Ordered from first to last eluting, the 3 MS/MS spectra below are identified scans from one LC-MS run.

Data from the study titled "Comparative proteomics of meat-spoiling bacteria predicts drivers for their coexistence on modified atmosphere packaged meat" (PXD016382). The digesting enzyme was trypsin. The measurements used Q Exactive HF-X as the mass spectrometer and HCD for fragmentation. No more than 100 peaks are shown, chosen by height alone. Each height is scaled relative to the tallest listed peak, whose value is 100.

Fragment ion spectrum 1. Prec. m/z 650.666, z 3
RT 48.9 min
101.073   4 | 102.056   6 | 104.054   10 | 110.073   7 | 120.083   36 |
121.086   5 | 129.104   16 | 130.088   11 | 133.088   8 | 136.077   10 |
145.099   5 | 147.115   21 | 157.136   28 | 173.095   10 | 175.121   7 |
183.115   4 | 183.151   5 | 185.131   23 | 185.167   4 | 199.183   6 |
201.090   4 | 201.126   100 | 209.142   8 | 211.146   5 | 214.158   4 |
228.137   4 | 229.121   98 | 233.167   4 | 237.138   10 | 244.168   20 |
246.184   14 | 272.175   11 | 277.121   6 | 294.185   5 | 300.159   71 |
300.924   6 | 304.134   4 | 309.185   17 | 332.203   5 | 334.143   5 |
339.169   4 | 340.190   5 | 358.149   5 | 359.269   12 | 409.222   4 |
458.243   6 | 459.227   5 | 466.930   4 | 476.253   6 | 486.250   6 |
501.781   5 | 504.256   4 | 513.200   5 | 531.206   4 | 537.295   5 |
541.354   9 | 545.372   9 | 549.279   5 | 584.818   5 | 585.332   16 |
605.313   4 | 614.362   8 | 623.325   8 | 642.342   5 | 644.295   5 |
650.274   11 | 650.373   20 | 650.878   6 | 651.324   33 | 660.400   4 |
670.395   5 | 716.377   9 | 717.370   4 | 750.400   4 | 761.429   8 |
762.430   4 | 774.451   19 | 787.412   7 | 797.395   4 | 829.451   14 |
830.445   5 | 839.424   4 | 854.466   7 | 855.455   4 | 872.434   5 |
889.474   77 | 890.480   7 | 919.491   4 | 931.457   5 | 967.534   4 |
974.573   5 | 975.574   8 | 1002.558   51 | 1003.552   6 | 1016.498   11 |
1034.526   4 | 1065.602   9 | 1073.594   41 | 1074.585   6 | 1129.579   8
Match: KDLEVMAEDGTFEQLPK (95%)
Calculated monoisotopic mass: 1948.9452 Da
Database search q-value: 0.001
Order not fixed by the main ion series: K1-L3, E4-V5, G10-T11, E13-L15
Assigned peaks:
m/z 147.115: y1
m/z 244.168: y2
m/z 614.362: y5
m/z 761.429: y6
m/z 919.491: y8
m/z 1034.526: y9
m/z 797.395: y14^2
m/z 585.332: b5
m/z 716.377: b6
m/z 787.412: b7
m/z 129.104: y1-H2O
m/z 130.088: y1-NH3
m/z 340.190: b3-NH3
m/z 101.073: imm(Q)
m/z 102.056: imm(E)
m/z 104.054: imm(M)
m/z 120.083: imm(F)
m/z 121.086: imm(F)+i
m/z 762.430: y6+i

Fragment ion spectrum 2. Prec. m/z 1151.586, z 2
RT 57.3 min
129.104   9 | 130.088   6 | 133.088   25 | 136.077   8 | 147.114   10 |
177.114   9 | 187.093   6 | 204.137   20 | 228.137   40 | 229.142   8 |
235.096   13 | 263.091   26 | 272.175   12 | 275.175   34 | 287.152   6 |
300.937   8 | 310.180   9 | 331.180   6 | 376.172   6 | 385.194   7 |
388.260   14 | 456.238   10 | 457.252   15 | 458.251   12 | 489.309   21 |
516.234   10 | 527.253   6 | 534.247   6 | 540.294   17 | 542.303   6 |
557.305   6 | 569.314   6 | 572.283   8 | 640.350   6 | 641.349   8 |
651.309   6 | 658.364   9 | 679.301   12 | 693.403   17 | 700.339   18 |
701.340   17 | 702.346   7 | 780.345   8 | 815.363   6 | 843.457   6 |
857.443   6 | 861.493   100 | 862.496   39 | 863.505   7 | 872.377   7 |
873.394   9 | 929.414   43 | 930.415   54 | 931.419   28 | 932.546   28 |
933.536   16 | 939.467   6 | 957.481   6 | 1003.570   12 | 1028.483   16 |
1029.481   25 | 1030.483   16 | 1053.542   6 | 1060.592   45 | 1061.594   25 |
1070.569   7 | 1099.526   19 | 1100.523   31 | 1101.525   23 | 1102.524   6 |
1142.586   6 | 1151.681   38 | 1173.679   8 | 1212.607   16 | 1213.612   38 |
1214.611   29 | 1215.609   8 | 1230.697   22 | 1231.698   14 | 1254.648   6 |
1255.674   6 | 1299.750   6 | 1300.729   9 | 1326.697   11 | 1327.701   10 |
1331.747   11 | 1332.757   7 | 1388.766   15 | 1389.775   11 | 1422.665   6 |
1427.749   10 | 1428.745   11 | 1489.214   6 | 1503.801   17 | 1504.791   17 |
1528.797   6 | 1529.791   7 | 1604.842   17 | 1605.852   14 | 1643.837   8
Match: MMLGTYTN[Deamidated]GTGLGAAPAGFTIAGK with an M+1 precursor (90%)
Calculated monoisotopic mass: 2300.1181 Da
Order not fixed by the main ion series: L3-T5, P16-A17, G18-F19
Assigned peaks:
m/z 147.114: y1
m/z 204.137: y2
m/z 275.175: y3
m/z 388.260: y4
m/z 489.309: y5
m/z 693.403: y7
m/z 861.493: y9
m/z 1003.570: y11
m/z 1060.592: y12
m/z 1173.679: y13
m/z 1230.697: y14
m/z 1331.747: y15
m/z 1388.766: y16
m/z 1503.801: y17
m/z 1604.842: y18
m/z 263.091: b2
m/z 534.247: b5
m/z 129.104: y1-H2O
m/z 130.088: y1-NH3
m/z 516.234: b5-H2O
m/z 679.301: b6-H2O
m/z 780.345: b7-H2O
m/z 1422.665: b15-H2O
m/z 235.096: a2
m/z 228.137: internal GLG
m/z 136.077: imm(Y)
m/z 229.142: internal GLG+i
m/z 862.496: y9+i
m/z 863.505: y9+2i
m/z 1061.594: y12+i
m/z 1231.698: y14+i
m/z 1332.757: y15+i
m/z 1389.775: y16+i
m/z 1605.852: y18+i

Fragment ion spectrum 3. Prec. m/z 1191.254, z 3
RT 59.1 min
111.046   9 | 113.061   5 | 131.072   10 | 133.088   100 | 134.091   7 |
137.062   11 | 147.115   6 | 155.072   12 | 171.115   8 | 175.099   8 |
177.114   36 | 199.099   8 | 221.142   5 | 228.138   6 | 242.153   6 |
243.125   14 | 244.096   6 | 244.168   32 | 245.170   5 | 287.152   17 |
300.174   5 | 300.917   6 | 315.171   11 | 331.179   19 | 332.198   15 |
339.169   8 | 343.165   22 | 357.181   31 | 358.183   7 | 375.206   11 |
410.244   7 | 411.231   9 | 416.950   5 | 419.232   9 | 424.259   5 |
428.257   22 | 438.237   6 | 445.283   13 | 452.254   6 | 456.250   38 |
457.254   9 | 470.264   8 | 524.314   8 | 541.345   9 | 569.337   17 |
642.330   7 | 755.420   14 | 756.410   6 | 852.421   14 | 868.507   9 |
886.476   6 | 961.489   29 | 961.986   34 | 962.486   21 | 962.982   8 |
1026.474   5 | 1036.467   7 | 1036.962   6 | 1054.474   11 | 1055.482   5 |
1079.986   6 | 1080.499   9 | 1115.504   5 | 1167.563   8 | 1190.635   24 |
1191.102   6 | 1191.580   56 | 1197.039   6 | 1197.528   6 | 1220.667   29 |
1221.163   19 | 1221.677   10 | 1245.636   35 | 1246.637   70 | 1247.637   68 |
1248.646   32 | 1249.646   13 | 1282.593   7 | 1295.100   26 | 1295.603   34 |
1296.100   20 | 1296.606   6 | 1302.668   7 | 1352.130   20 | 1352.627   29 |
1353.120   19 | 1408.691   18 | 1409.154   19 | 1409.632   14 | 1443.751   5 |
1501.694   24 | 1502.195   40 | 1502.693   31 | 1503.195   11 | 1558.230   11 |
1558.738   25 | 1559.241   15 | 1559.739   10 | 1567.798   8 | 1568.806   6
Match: LGADVIWLNPVYASPDKDNGYDISDYEDINAK with an M+1 precursor (95%)
Calculated monoisotopic mass: 3569.6838 Da
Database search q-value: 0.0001
Order not fixed by the main ion series: L1-G2, P10-V11, P15-Y21, S24-D25, Y26-D28, N30-A31
Assigned peaks:
m/z 147.115: y1
m/z 332.198: y3
m/z 445.283: y4
m/z 852.421: y7
m/z 1054.474: y9
m/z 1167.563: y10
m/z 1282.593: y11
m/z 1036.467: y18^2
m/z 1079.986: y19^2
m/z 1115.504: y20^2
m/z 1197.039: y21^2
m/z 1295.100: y23^2
m/z 1352.130: y24^2
m/z 1501.694: y26^2
m/z 1558.230: y27^2
m/z 171.115: b2
m/z 242.153: b3
m/z 357.181: b4
m/z 456.250: b5
m/z 569.337: b6
m/z 755.420: b7
m/z 868.507: b8
m/z 315.171: y3-NH3
m/z 428.257: y4-NH3
m/z 339.169: b4-H2O
m/z 438.237: b5-H2O
m/z 541.345: a6
m/z 244.096: internal GAD
m/z 343.165: internal DIN
m/z 424.259: internal LNPV
m/z 358.183: b4+i
m/z 457.254: b5+i
m/z 1036.962: y18^2+i
m/z 1055.482: y9+i
m/z 1295.603: y23^2+i
m/z 1296.100: y23^2+2i
m/z 1296.606: y23^2+3i
m/z 1352.627: y24^2+i
m/z 1353.120: y24^2+2i
m/z 1502.195: y26^2+i
m/z 1502.693: y26^2+2i
m/z 1503.195: y26^2+3i
m/z 1558.738: y27^2+i
m/z 1559.241: y27^2+2i
m/z 1559.739: y27^2+3i